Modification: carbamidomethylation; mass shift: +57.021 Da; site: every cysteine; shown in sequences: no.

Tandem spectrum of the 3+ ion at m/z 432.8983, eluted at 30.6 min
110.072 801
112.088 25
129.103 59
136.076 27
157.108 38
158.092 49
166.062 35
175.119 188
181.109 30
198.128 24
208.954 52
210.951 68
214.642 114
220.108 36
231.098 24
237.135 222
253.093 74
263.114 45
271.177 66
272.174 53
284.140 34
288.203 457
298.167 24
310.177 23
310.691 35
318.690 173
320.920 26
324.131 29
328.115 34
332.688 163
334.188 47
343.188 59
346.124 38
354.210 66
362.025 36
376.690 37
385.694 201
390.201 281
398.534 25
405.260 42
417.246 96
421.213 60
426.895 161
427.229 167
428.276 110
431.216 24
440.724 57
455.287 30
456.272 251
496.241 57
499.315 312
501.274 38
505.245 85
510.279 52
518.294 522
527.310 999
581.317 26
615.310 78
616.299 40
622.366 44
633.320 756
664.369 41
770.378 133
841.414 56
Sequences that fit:
1. RWIAHDTEIR - 99%
Chemical formula: C57H89N19O16 | Precursor mass error: -0.3 ppm | Intensity explained: 82% | Backbone bonds with an ion: 8 of 9 | Organism: Homo sapiens
Fragment matches:
110.072 801 imm H
112.088 25 imm R-NH3
129.103 59 unknown
136.076 27 unknown
157.108 38 y1-H2O
158.092 49 y1-NH3
166.062 35 unknown
175.119 188 y1
181.109 30 unknown
198.128 24 unknown
208.954 52 unknown
210.951 68 unknown
214.642 114 unknown
220.108 36 unknown
231.098 24 internal TE
237.135 222 unknown
253.093 74 internal HD
263.114 45 unknown
271.177 66 y2-NH3
272.174 53 unknown
284.140 34 unknown
288.203 457 y2
298.167 24 unknown
310.177 23 unknown
310.691 35 unknown
318.690 173 unknown
320.920 26 unknown
324.131 29 internal AHD
328.115 34 internal DTE-H2O
332.688 163 b5(2+)
334.188 47 unknown
343.188 59 b2
346.124 38 internal DTE
354.210 66 unknown
362.025 36 unknown
376.690 37 y6-H2O(2+)
385.694 201 y6(2+)
390.201 281 b6(2+)
398.534 25 unknown
405.260 42 unknown
417.246 96 y3
421.213 60 y7(2+)
426.895 161 p-H2O(3+)
427.229 167 p-H2O(3+) isotope
428.276 110 a3
431.216 24 unknown
440.724 57 b7(2+)
455.287 30 unknown
456.272 251 b3
496.241 57 b8-H2O(2+)
499.315 312 a4
501.274 38 unknown
505.245 85 b8(2+)
510.279 52 b4-NH3
518.294 522 y4
527.310 999 b4
581.317 26 unknown
615.310 78 y5-H2O
616.299 40 y5-NH3
622.366 44 unknown
633.320 756 y5
664.369 41 b5
770.378 133 y6
841.414 56 y7

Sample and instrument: Species of origin: Homo sapiens. Ions fragmented via HCD.